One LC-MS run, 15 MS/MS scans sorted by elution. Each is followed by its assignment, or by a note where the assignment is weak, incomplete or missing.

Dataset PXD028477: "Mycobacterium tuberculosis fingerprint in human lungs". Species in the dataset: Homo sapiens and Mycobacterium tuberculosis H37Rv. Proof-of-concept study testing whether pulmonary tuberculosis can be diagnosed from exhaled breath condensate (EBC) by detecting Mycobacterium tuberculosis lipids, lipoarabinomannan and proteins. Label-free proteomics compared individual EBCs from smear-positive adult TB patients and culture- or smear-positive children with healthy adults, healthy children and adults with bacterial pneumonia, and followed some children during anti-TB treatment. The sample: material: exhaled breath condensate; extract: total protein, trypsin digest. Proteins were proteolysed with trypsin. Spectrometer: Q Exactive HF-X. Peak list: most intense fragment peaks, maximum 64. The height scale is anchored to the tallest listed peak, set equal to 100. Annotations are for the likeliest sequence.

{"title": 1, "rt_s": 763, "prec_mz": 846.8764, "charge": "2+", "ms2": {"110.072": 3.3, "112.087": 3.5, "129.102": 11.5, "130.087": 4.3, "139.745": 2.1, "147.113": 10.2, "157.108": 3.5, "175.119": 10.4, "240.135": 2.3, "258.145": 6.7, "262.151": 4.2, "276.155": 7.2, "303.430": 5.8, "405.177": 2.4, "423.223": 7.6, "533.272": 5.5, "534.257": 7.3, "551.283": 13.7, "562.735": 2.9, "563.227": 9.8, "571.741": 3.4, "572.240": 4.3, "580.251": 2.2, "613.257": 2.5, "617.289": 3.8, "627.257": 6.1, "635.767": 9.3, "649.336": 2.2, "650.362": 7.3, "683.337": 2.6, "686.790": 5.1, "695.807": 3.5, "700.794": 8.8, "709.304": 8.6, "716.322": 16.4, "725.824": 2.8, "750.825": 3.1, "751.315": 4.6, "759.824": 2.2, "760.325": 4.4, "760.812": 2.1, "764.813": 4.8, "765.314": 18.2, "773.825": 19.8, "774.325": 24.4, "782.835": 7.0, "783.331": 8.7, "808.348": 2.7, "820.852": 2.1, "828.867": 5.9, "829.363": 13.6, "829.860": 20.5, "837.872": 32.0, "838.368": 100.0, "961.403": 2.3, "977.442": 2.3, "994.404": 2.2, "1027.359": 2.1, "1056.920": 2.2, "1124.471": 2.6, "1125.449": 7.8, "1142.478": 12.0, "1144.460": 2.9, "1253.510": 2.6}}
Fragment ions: none
Best candidate: no reliable match

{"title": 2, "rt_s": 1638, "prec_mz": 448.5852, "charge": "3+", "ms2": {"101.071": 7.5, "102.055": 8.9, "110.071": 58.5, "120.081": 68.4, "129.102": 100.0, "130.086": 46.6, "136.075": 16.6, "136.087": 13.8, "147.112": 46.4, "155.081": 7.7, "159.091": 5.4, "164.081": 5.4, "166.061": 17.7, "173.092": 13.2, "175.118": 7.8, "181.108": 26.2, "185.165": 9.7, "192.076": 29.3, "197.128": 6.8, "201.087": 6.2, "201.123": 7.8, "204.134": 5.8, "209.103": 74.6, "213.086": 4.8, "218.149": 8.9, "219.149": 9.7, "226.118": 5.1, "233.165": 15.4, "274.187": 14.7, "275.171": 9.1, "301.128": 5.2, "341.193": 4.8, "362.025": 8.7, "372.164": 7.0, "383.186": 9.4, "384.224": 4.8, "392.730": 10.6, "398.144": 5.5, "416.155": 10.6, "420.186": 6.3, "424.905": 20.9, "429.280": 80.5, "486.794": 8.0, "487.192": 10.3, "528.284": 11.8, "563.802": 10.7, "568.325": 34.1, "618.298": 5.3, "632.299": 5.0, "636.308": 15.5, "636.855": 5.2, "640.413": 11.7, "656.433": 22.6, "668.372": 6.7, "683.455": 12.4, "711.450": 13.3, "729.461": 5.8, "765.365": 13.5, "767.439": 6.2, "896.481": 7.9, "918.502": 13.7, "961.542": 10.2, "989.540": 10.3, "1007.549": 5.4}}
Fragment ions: none
Best candidate: no confident match

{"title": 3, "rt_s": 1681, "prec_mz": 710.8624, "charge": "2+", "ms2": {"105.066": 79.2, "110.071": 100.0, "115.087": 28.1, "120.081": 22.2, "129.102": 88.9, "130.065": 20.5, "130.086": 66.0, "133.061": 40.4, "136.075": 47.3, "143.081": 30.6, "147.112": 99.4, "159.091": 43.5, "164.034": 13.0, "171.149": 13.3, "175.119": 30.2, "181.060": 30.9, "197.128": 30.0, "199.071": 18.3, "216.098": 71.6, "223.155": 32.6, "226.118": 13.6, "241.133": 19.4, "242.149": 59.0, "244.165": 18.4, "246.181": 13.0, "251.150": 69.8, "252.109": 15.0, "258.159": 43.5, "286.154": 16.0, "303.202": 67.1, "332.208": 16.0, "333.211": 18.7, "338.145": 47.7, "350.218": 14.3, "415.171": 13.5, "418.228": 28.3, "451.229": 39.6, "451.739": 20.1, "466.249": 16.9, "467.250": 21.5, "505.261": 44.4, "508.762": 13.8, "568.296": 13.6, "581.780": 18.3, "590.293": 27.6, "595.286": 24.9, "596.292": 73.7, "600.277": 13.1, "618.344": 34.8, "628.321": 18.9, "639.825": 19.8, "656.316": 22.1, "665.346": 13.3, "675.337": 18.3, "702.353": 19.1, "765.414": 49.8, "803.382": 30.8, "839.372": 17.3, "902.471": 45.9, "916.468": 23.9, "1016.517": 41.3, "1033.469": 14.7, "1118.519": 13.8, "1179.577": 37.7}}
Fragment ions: 147.112 y1 | 246.181 y2 | 303.202 y3 | 418.228 y4 | 505.261 y5 | 618.344 y6 | 765.414 y7 | 902.471 y8 | 451.739 y8++ | 1016.517 y9 | 508.762 y9++ | 1179.577 y10 | 590.293 y10++ | 639.825 y11++ | 675.337 y12++ | 143.081 b2 | 242.149 b3 | 656.316 b6 | 803.382 b7 | 916.468 b8 | 1118.519 b10 | 129.102 y1-H2O | 130.086 y1-NH3 | 581.780 y10-NH3++ | 115.087 a2 | 628.321 a6 | 702.353 p-NH3++ | 252.109 int(NH) | 415.171 int(YNH) | 110.071 imm(H) | 120.081 imm(F) | 136.075 imm(Y)
Best candidate: AAVYNHFISDGVK (99%)

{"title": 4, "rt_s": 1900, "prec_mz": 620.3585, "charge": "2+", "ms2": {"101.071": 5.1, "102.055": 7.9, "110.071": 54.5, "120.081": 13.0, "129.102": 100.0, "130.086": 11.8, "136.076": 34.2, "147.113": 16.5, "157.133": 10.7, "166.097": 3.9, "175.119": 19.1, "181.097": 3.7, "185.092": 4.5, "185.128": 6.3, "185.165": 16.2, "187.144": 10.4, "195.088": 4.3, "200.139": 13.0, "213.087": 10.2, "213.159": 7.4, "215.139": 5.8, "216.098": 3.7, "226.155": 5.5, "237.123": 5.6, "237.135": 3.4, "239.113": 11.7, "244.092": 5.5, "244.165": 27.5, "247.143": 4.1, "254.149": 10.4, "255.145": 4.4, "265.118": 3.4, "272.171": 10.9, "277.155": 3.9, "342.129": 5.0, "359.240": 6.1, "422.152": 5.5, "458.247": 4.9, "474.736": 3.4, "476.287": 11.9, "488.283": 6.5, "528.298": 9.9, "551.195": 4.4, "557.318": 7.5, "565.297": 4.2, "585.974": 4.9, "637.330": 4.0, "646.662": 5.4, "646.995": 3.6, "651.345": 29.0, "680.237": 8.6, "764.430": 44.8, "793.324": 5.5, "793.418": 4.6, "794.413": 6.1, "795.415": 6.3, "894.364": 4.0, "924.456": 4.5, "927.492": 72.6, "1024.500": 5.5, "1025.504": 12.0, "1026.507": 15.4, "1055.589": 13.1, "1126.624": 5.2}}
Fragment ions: none
Best candidate: unknown

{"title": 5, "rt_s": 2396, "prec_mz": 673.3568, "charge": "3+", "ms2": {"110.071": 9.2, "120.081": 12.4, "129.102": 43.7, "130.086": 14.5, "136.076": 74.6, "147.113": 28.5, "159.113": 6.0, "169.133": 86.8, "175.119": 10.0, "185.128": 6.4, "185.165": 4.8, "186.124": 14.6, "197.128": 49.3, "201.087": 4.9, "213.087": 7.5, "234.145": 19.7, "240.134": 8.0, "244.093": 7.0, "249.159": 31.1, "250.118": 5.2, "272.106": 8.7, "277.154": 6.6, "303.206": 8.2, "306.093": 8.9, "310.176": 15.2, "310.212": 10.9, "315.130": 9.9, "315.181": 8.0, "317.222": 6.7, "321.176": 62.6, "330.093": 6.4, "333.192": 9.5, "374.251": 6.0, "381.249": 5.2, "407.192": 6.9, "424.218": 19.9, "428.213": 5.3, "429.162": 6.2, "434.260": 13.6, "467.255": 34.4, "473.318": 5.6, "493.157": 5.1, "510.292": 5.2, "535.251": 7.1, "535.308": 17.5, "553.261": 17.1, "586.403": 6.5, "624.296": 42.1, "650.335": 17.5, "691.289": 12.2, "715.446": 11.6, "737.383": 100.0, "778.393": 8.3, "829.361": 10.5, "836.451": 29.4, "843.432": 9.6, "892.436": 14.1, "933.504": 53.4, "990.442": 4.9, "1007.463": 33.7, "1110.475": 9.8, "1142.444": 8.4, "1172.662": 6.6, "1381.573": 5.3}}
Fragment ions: 175.119 y1 | 374.251 y3 | 473.318 y4 | 586.403 y5 | 715.446 y6 | 1172.662 y10 | 843.432 y15++ | 186.124 b2 | 333.192 b3 | 315.181 b3-H2O | 120.081 imm(F)
Best candidate: GKFPDATETDLQELVAKR (90%)

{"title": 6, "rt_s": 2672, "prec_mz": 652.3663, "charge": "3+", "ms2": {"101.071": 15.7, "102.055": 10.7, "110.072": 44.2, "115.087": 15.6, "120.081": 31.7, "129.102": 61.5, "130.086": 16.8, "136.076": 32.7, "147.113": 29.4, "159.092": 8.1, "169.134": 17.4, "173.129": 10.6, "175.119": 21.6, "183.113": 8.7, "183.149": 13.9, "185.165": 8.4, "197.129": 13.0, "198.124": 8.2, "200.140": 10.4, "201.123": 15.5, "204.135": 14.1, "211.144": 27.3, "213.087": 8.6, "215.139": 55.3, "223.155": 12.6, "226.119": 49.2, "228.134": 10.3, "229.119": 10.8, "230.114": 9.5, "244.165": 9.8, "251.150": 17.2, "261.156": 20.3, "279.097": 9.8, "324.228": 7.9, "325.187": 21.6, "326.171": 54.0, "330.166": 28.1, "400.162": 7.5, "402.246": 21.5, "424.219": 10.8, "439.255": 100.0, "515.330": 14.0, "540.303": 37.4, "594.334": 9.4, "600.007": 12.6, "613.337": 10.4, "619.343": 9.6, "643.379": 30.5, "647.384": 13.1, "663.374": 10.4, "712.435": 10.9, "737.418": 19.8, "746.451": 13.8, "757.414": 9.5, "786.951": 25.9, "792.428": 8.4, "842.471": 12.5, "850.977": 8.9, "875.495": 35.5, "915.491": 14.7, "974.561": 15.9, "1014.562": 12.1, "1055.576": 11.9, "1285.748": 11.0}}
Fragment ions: none
Best candidate: unidentified

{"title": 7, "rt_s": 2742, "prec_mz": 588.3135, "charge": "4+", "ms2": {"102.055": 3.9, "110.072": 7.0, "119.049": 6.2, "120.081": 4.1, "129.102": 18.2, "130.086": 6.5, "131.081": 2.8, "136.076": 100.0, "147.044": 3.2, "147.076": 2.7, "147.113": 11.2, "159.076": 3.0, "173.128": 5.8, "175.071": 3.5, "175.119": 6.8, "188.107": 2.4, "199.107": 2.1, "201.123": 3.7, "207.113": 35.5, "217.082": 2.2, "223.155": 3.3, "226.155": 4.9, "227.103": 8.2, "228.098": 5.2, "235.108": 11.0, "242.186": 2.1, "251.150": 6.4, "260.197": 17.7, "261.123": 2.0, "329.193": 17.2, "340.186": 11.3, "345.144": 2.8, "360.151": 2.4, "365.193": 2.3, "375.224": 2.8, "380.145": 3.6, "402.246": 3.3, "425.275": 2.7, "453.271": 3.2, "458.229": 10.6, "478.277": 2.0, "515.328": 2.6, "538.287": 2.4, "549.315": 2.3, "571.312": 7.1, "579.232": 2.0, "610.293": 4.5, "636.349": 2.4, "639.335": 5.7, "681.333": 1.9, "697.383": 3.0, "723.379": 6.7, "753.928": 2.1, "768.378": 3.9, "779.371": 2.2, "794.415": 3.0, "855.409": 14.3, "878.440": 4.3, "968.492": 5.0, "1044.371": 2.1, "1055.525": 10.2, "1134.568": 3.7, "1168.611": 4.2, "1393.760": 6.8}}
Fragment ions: 147.113 y1 | 260.197 y2 | 375.224 y3 | 538.287 y4 | 639.335 y5 | 768.378 y6 | 855.409 y7 | 968.492 y8 | 1055.525 y9 | 1168.611 y10 | 1393.760 y12 | 697.383 y12++ | 753.928 y13++ | 235.108 b2 | 129.102 y1-H2O | 130.086 y1-NH3 | 242.186 y2-H2O | 207.113 a2 | 131.081 int(AS-CO) | 147.076 int(SS-CO) | 159.076 int(AS) | 173.128 int(LS-CO) | 175.071 int(SS) | 201.123 int(LS) | 217.082 int(SE) | 223.155 int(LH-CO) | 226.155 int(PK) | 251.150 int(LH) | 360.151 int(SSAN) | 365.193 int(NLH) | 380.145 int(TYD) | 478.277 int(NLHL) | 102.055 imm(E) | 110.072 imm(H) | 136.076 imm(Y)
Best candidate: YASSANLHLPKLSISETYDLK (99%)

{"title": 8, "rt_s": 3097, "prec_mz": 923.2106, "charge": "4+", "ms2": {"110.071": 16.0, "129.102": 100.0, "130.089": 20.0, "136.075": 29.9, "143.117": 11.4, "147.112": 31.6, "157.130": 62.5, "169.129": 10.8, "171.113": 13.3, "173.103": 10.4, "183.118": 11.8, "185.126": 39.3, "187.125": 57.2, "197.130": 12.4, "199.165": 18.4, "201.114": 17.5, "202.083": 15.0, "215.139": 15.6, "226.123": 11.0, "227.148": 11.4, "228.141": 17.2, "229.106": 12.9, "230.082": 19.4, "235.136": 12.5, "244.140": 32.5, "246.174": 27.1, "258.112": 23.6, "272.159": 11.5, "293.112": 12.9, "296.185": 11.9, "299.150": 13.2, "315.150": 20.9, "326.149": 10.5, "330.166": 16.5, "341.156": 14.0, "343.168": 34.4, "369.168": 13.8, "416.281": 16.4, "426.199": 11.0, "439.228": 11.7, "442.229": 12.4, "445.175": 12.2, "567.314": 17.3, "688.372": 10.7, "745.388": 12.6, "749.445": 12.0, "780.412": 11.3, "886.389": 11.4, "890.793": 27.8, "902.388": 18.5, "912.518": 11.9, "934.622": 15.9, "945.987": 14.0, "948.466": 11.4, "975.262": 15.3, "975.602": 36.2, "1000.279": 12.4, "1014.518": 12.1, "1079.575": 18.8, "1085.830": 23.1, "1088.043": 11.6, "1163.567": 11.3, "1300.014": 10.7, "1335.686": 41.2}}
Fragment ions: none
Best candidate: unidentified

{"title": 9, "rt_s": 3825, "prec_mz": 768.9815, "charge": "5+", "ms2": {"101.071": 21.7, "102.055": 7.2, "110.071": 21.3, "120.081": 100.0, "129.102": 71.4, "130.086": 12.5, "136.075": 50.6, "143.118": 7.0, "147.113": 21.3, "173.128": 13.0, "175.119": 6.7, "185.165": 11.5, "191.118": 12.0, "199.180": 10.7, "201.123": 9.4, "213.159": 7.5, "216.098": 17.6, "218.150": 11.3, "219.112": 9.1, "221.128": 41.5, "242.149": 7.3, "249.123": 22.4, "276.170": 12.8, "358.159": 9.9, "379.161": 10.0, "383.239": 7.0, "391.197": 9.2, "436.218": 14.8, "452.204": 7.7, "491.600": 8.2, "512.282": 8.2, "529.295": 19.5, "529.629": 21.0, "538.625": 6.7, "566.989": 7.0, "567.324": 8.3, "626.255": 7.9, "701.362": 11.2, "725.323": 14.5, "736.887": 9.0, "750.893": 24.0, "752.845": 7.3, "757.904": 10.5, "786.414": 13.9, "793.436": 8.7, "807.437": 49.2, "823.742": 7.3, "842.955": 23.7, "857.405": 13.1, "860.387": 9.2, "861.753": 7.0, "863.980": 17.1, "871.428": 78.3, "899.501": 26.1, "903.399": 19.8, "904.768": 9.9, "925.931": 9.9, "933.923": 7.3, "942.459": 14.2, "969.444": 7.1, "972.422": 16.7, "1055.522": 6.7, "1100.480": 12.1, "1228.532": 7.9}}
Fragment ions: none
Best candidate: no peptide assigned

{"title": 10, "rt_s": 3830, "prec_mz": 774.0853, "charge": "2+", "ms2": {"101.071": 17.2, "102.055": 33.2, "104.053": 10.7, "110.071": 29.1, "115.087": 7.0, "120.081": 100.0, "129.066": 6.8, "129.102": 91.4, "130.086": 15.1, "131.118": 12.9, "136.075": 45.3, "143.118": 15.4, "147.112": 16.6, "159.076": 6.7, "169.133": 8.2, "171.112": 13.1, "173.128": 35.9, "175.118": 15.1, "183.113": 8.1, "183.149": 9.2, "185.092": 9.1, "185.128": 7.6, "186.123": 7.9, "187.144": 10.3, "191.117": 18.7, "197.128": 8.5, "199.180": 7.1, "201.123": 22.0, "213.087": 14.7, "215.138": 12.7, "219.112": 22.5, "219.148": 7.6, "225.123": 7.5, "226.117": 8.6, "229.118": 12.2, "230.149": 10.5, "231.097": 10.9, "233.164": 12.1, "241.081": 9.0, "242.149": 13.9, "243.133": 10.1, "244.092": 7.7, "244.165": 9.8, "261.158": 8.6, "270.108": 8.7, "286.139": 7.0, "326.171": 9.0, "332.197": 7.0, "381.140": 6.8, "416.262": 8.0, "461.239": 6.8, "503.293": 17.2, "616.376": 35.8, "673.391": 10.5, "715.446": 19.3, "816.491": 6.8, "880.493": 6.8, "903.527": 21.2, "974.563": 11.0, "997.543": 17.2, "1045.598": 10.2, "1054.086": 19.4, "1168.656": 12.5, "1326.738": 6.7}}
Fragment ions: none
Best candidate: no confident match
Several fragments fit a peptide of similar m/z: AFLEVNEEGSEAAASTVISIAGR/3 at m/z 774.39, with 175.118 y1 | 219.112 b2 | 332.197 b3 | 416.262 y4 | 461.239 b4 | 503.293 y5 | 616.376 y6 | 715.446 y7 | 816.491 y8 | 903.527 y9 | 974.563 y10 | 1045.598 y11

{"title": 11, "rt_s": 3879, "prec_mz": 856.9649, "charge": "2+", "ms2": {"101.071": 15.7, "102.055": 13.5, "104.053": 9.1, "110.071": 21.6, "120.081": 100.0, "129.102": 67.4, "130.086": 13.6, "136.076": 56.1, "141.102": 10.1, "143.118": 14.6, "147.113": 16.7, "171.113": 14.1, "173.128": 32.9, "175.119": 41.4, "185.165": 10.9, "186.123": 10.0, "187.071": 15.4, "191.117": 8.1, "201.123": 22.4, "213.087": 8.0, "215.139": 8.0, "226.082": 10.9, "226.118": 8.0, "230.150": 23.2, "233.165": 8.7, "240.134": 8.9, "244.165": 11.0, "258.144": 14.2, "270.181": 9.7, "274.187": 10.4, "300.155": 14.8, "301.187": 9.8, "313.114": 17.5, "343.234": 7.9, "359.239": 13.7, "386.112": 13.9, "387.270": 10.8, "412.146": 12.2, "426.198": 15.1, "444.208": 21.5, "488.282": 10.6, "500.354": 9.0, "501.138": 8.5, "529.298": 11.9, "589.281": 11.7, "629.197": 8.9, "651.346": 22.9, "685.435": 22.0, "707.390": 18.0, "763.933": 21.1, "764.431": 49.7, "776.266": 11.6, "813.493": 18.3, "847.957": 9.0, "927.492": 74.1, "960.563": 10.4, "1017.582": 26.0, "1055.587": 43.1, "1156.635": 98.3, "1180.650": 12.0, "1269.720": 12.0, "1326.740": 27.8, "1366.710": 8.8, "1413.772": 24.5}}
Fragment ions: none
Best candidate: none found

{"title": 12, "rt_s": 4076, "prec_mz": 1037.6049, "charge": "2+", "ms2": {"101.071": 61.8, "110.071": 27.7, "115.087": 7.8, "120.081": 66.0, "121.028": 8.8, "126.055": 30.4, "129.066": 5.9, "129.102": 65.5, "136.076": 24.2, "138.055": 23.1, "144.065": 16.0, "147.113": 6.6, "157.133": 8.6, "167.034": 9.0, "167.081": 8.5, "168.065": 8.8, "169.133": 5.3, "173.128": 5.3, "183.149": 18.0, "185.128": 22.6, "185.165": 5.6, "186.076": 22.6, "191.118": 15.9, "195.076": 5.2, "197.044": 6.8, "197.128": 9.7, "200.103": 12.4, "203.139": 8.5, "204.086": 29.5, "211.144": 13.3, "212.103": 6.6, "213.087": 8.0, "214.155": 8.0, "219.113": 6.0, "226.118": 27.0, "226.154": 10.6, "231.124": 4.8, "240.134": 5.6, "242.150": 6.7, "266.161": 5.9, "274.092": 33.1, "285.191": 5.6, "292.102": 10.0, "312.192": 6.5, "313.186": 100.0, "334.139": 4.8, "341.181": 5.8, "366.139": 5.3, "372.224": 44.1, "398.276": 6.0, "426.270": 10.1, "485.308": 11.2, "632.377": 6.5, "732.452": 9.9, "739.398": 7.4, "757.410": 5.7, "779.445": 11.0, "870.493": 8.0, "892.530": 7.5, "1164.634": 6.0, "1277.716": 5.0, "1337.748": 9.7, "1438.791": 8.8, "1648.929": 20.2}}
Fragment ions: 147.113 y1 | 372.224 y3 | 485.308 y4 | 632.377 y5 | 779.445 y6 | 892.530 y7 | 1337.748 y12 | 1438.791 y13 | 1648.929 y15 | 185.128 b2 | 313.186 b3 | 426.270 b4 | 129.102 y1-H2O | 157.133 a2 | 285.191 a3 | 398.276 a4 | 312.192 int(PLT) | 101.071 imm(Q) | 120.081 imm(F)
Best candidate: IAQLPLTGSTSIIFFLPQK (99%)

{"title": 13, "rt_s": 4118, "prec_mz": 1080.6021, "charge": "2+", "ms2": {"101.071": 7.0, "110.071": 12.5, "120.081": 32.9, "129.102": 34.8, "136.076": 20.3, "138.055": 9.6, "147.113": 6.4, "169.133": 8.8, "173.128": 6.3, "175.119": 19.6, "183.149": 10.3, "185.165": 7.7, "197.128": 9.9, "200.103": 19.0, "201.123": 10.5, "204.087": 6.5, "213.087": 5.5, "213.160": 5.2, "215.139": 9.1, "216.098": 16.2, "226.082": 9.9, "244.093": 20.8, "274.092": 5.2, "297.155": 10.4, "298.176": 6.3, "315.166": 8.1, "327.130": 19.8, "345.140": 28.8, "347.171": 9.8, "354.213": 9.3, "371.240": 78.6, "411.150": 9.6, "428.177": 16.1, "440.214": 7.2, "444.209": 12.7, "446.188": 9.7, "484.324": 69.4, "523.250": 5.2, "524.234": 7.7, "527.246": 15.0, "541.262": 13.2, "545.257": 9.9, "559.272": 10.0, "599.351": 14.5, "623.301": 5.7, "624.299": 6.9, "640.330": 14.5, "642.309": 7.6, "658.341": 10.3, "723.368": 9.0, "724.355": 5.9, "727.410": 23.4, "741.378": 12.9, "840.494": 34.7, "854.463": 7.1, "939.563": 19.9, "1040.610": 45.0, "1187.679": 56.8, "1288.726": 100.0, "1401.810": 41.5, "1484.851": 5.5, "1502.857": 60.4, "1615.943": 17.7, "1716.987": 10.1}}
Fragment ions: 175.119 y1 | 371.240 y3 | 484.324 y4 | 599.351 y5 | 727.410 y6 | 840.494 y7 | 939.563 y8 | 1040.610 y9 | 1187.679 y10 | 1288.726 y11 | 1401.810 y12 | 1502.857 y13 | 1615.943 y14 | 1716.987 y15 | 201.123 b2 | 315.166 b3 | 444.209 b4 | 545.257 b5 | 658.341 b6 | 354.213 y3-NH3 | 1484.851 y13-H2O | 297.155 b3-H2O | 527.246 b5-H2O | 640.330 b6-H2O | 741.378 b7-H2O | 854.463 b8-H2O | 173.128 a2 | 169.133 int(PV-CO) | 185.165 int(VL-CO) | 197.128 int(PV) | 213.160 int(VL) | 215.139 int(TL) | 216.098 int(TN) | 226.082 int(NE-H2O) | 244.093 int(NE) | 327.130 int(TNE-H2O) | 345.140 int(TNE) | 446.188 int(TNET) | 101.071 imm(Q) | 120.081 imm(F)
Best candidate: VTNETLTLTFTVLQDIPVR (99%)

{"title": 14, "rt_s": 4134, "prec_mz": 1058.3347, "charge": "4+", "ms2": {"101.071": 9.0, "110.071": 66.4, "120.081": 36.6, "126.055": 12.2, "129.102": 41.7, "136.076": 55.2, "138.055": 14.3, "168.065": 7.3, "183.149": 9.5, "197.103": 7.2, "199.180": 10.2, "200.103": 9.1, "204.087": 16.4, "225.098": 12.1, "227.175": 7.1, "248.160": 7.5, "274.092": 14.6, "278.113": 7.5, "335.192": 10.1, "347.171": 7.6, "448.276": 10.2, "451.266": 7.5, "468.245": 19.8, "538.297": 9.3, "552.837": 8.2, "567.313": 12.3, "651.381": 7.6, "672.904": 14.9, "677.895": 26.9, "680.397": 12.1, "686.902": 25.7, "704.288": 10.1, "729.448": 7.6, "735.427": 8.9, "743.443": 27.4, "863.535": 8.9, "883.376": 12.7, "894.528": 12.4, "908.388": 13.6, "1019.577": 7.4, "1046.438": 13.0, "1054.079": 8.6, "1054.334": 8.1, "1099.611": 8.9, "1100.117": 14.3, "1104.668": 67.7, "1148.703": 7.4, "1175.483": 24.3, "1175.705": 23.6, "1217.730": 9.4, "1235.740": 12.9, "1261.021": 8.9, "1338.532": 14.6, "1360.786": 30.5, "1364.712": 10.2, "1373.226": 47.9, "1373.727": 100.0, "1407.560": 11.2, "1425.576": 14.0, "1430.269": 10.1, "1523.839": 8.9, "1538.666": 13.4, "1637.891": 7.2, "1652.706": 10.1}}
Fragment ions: 335.192 y3 | 448.276 y4 | 735.427 y7 | 1019.577 y10 | 1099.611 y21++ | 1373.226 y26++ | 227.175 b2 | 451.266 b4 | 538.297 b5 | 651.381 b6 | 863.535 b8 | 1148.703 b11 | 1235.740 b12 | 686.902 b13++ | 743.443 b14++ | 129.102 y1-H2O | 1364.712 y26-NH3++ | 1217.730 b12-H2O | 677.895 b13-H2O++ | 199.180 a2 | 1054.079 p-NH3++++ | 110.071 imm(H) | 120.081 imm(F) | 1054.334 p-NH3++++ 13C | 1100.117 y21++ 13C | 1373.727 y26++ 13C
Best candidate: LLSHSLLVTLASHLPSDFTPAVHASLDKFLANVSTVLTSK (90%)

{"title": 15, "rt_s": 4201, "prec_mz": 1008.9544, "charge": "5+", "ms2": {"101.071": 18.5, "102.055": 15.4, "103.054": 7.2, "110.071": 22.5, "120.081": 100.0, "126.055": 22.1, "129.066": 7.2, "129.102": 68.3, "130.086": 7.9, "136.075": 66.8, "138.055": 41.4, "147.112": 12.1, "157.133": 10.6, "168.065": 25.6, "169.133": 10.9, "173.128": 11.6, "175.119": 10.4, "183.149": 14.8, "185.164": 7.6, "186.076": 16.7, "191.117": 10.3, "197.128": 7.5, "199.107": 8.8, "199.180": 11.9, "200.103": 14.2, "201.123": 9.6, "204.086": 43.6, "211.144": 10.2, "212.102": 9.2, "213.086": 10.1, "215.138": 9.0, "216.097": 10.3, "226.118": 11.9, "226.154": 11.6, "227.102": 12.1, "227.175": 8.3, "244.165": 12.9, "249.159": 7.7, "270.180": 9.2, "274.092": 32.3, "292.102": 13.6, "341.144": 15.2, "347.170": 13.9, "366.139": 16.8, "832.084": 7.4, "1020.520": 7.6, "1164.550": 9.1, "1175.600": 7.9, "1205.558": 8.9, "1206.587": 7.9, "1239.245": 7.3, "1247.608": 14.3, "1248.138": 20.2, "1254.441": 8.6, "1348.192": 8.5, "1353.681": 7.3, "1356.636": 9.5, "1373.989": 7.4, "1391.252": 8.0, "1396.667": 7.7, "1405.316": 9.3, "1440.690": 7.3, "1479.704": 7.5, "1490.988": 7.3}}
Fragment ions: none
Best candidate: unknown